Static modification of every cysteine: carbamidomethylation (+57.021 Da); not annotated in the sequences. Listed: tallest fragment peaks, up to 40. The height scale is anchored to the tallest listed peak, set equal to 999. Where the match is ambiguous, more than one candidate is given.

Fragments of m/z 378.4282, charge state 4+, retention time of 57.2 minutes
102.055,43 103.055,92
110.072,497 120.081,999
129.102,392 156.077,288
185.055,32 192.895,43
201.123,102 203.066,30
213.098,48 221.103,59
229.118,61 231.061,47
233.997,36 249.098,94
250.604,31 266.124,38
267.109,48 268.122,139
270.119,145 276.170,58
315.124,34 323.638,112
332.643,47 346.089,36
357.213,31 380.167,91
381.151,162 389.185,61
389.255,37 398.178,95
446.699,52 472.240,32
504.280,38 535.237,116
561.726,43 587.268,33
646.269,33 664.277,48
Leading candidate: FKLDDDLEHQGGH
Est. probability: 0.99
Chemical formula: C65H95N19O23; Monoisotopic mass: 1509.6848 Da; Bond coverage: 11 of 12; Source protein: Kininogen-1 (KNG1, P01042); Protein's organism: Homo sapiens; Residues the ladder does not order: F1-K2
Labelled peaks: 156.077 is y1 | 213.098 is y2 | 270.119 is y3 | 398.178 is y4 | 535.237 is y5 | 268.122 is y5++ | 664.277 is y6 | 332.643 is y6++ | 389.185 is y7++ | 446.699 is y8++ | 561.726 is y10++ | 276.170 is b2 | 389.255 is b3 | 504.280 is b4 | 380.167 is y4-H2O | 381.151 is y4-NH3 | 646.269 is y6-H2O | 323.638 is y6-H2O++ | 201.123 is LD-CO internal | 203.066 is DD-CO internal | 229.118 is LD internal | 231.061 is DD internal | 249.098 is EH-H2O internal | 266.124 is HQ internal | 267.109 is EH internal | 346.089 is DDD internal | 357.213 is KLD internal | 472.240 is KLDD internal | 102.055 is immonium E | 110.072 is immonium H | 120.081 is immonium F

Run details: The origin of the sample is Homo sapiens. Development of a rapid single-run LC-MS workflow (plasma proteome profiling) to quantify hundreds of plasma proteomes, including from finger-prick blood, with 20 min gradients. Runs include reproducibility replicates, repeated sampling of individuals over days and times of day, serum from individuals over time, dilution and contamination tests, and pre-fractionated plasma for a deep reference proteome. Experimental condition: extract: depleted plasma, basic reversed-phase peptide fraction; fraction: 4. The peptide ions were fragmented by HCD.